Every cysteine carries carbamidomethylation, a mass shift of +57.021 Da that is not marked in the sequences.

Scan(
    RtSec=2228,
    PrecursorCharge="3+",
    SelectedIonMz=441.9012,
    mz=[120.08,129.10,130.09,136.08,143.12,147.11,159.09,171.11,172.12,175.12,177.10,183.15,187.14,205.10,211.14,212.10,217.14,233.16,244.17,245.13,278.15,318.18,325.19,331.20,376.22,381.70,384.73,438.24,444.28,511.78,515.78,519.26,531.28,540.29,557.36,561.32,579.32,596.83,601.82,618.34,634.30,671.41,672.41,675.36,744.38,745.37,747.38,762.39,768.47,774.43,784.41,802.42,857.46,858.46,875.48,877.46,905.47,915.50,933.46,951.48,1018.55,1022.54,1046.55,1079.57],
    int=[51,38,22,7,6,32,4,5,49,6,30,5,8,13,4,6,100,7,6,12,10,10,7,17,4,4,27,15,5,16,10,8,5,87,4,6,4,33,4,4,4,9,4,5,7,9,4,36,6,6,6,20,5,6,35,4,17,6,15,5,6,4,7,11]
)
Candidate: MLGFLSRGPSMK - confident, 99%
PTMs: none; Matched intensity: 67%; Bonds covered: 9 of 11
Identified fragments:
imm. F 120.08
y1-H2O 129.10
y1-NH3 130.09
LG-CO internal 143.12
y1 147.11
LG internal 171.11
GF-CO internal 177.10
GF internal 205.10
a2 217.14
b2 245.13
y2 278.15
LGF internal 318.18
y7^2 381.70
y8^2 438.24
y9^2 511.78
y5 519.26
y10-H2O^2 531.28
y10^2 540.29
y11^2 596.83
y6 675.36
y7-H2O 744.38
y7 762.39
y8-H2O 857.46
y8-H2O M+1 858.46
y8 875.48
a10 1018.55
y9 1022.54
b10 1046.55
y10 1079.57

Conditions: Recorded for this sample: run type: standard. The spectra were recorded with HCD fragmentation. The sample consists of synthetic peptides.